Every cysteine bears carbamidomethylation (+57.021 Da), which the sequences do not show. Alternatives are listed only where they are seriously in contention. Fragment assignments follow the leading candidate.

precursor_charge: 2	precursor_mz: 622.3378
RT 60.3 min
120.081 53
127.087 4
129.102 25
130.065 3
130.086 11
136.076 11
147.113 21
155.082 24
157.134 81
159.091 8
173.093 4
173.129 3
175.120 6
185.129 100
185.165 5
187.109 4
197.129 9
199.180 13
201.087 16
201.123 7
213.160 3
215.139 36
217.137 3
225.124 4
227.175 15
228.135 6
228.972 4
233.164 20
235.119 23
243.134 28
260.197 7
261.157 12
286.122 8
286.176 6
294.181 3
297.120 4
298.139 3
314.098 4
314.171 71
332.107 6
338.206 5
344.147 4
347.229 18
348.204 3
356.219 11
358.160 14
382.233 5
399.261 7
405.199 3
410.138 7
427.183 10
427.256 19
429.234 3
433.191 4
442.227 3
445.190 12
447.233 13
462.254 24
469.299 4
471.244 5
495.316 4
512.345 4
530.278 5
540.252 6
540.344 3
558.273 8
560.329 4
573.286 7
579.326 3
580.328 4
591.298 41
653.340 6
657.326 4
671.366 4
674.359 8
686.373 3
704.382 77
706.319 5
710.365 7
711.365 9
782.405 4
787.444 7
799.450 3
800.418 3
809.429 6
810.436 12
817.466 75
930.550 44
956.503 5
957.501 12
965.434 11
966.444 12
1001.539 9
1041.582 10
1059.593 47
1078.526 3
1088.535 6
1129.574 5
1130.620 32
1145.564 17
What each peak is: no assignments
First choice: no peptide assigned
Precursor neutral mass: 1242.661 Da

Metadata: Sample conditions: organism: Metallosphaera javensis and Candidatus Micrarchaeota ARM-1; material: whole cells; treatment: co-culture with symbiont ARM-1. enzyme=trypsin. Fragmentation was carried out by HCD, with Orbitrap Exploris 480 as the instrument.